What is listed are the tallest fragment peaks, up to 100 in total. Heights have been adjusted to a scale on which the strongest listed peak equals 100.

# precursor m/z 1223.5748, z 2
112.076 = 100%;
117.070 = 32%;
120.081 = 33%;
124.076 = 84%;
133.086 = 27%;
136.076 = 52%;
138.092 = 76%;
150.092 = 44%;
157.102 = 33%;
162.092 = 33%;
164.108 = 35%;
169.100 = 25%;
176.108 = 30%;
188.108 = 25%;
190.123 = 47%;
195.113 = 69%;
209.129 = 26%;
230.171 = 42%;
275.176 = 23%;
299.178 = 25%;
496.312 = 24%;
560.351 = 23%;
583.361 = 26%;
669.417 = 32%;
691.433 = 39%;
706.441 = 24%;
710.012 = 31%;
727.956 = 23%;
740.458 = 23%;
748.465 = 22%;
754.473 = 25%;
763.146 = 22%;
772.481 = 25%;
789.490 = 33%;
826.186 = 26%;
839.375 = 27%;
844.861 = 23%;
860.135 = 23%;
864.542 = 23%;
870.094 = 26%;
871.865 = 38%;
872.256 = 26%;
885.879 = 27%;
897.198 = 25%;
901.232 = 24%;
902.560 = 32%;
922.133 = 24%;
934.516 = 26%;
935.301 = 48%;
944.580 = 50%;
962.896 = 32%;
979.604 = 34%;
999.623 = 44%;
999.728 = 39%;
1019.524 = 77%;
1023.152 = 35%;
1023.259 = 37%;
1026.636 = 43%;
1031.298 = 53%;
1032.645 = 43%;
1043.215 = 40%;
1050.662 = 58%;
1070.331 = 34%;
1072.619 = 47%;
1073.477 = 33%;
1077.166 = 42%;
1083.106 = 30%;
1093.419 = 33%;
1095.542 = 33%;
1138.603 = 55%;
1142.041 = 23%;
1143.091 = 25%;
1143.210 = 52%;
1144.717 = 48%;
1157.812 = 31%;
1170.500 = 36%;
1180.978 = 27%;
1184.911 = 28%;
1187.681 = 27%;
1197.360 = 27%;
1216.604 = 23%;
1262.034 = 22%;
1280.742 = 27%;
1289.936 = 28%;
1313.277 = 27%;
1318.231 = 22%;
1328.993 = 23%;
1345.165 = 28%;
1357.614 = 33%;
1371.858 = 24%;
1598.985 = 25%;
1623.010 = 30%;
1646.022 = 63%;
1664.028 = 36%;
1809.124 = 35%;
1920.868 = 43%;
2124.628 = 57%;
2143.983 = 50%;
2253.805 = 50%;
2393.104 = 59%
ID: (tmt)-GDPGEDGQPGPDGPPGPAGTTGQR (low, 60%)
Neutral mass: 2445.135 Da
Peak labels:
* 230.171 = intact tag
* 839.375 = b7-H2O
* 1095.542 = y12
* 2143.983 = b22

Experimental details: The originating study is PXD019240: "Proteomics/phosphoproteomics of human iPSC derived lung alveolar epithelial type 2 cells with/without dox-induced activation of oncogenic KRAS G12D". organism=Homo sapiens. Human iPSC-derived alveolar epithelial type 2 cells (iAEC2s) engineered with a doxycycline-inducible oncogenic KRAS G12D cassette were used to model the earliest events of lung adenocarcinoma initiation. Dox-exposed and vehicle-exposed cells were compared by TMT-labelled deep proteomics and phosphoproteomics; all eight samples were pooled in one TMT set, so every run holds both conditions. Sample conditions: strain: iPSC line with NKX2-1 GFP and SFTPC tdTomato reporters; material: iPSC-derived alveolar epithelial type 2 cells; genotype: doxycycline-inducible KRAS G12D in AAVS1; extract: whole proteome; tmt mix: doxycycline vs vehicle. The digest was prepared with trypsin. Measured on Q Exactive HF-X. Multiply charged fragments may be listed at their singly charged m/z, since the data were charge-deconvoluted.